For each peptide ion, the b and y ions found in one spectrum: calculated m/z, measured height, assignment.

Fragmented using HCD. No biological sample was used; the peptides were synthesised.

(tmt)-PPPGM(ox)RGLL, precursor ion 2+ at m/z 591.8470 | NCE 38
132.10(36) <y1>;
245.19(21) <y2>;
327.22(46) <b1>;
424.28(21) <b2>;
441.25(29) <b6(2+)>;
458.31(46) <y4>;
469.76(14) <b7(2+)>;
526.30(29) <b8(2+)>;
578.35(71) <b4>;
725.39(36) <b5>;
759.42(29) <y7>;
856.47(100) <y8>

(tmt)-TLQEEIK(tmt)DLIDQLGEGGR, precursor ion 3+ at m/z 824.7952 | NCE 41
175.12(22) <y1>;
289.16(20) <y3>;
331.22(15) <b1>;
444.30(9) <b2>;
475.23(4) <y5>;
572.36(16) <b3>;
588.31(4) <y6>;
650.90(4) <b7(2+)>;
701.40(19) <b4>;
708.41(48) <b8(2+)>;
716.37(100) <y7>;
764.95(17) <b9(2+)>;
821.49(9) <b10(2+)>;
821.97(5) <y13(2+)>;
830.45(20) <b5>;
831.40(36) <y8>;
879.01(22) <b11(2+)>;
943.04(4) <b12(2+)>;
943.53(14) <b6>;
944.48(9) <y9>;
1057.56(19) <y10>;
1172.59(6) <y11>

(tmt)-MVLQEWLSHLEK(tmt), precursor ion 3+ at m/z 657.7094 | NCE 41
361.21(24) <b1>;
376.28(42) <y1>;
378.23(17) <y4(2+)>;
421.75(6) <y5(2+)>;
460.28(45) <b2>;
478.29(2) <y6(2+)>;
505.32(70) <y2>;
571.33(1) <y7(2+)>;
573.36(47) <b3>;
618.40(73) <y3>;
701.42(50) <b4>;
755.46(19) <y4>;
830.46(100) <b5>;
842.49(28) <y5>;
955.58(8) <y6>;
1016.54(22) <b6>;
1129.63(9) <b7>;
1141.66(2) <y7>;
1216.66(7) <b8>;
1270.70(1) <y8>

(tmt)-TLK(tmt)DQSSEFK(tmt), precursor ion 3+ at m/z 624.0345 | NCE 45
331.22(86) <b1>;
376.28(100) <y1>;
401.28(13) <b3(2+)>;
444.30(43) <b2>;
458.80(99) <b4(2+)>;
522.83(19) <b5(2+)>;
523.34(67) <y2>;
566.34(15) <b6(2+)>;
609.86(15) <b7(2+)>;
652.39(20) <y3>;
674.38(15) <b8(2+)>;
739.42(35) <y4>;
826.45(36) <y5>;
916.59(19) <b4>;
954.51(31) <y6>;
1069.54(26) <y7>;
1347.75(5) <b8>